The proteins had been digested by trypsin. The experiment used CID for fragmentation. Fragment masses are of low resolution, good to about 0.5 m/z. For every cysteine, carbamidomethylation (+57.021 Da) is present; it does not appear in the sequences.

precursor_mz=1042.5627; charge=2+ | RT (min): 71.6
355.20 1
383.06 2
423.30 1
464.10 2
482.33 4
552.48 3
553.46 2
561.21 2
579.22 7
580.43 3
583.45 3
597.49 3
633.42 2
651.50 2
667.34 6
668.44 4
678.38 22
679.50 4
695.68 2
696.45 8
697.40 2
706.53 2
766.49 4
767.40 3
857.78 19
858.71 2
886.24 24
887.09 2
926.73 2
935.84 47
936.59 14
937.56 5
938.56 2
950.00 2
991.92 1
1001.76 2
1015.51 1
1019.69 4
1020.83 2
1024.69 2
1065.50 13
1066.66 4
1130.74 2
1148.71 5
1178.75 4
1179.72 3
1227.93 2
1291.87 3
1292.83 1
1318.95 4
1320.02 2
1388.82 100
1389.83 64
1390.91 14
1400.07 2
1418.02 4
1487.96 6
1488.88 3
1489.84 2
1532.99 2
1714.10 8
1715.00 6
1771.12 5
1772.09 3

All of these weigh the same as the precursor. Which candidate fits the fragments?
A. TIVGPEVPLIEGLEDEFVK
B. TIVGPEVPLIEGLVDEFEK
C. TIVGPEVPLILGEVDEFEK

(B)
For the b and y ions, the match counts are 18 for A, 23 for B and 21 for C.

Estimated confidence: 0.99
Peaks accounted for: 423.30 y3+ | 552.48 y4+ | 667.34 y5+ | 766.49 y6+ | 1065.50 y9+ | 1178.75 y10+ | 1291.87 y11+ | 1388.82 y12+ | 1487.96 y13+ | 1714.10 y15+ | 857.78 y15++ | 1771.12 y16+ | 886.24 y16++ | 935.84 y17++ | 597.49 b6+ | 696.45 b7+ | 1019.69 b10+ | 1148.71 b11+ | 1318.95 b13+ | 1418.02 b14+ | 1532.99 b15+ | 678.38 b7-H2O+ | 1001.76 b10-H2O+ | 1130.74 b11-H2O+ | 679.50 b7-H2O+ isotope | 697.40 b7+ isotope | 1020.83 b10+ isotope | 1066.66 y9+ isotope | 1179.72 y10+ isotope | 1292.83 y11+ isotope | 1320.02 b13+ isotope | 1389.83 y12+ isotope | 1488.88 y13+ isotope | 1715.00 y15+ isotope | 1772.09 y16+ isotope